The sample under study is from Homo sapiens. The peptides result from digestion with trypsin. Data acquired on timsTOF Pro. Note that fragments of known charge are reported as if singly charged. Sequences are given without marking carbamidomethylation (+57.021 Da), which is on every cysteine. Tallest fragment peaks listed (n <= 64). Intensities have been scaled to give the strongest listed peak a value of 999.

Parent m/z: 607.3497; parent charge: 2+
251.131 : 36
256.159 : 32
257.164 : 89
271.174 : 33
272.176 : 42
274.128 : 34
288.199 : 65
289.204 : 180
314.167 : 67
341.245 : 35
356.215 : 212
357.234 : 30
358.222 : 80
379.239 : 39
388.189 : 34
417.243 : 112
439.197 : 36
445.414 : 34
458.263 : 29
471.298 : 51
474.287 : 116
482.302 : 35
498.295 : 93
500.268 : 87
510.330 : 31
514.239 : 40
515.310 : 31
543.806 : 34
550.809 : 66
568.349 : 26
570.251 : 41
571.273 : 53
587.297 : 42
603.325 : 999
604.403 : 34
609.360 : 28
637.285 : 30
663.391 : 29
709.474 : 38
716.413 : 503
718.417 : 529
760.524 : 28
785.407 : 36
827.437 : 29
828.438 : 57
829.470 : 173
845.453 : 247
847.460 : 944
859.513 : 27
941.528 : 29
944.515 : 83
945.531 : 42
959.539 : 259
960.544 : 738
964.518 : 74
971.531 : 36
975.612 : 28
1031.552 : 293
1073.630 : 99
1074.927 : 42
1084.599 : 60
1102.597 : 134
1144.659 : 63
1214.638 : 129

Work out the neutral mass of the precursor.
First m/z − 1.00728, then × 2: 1212.685 Da.

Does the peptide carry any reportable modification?
No, none.

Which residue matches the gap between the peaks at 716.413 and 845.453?
Gap: 129.040 | Match: glutamate (E) | Residue mass: 129.043

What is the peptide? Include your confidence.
{"AALLELWELR": "confident"}

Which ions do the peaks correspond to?
* 271.174 = y2-NH3
* 288.199 = y2
* 417.243 = y3
* 498.295 = b5
* 603.325 = y4
* 716.413 = y5
* 827.437 = y6-H2O
* 828.438 = y6-NH3
* 845.453 = y6
* 941.528 = y7-NH3

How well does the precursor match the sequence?
The computed m/z is 607.3506; the error is therefore -1.5 ppm.

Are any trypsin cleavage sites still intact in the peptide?
No missed sites.

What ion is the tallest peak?
m/z 603.325: y4, the last 4 residues (WELR), charge 1+.

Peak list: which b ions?
b5.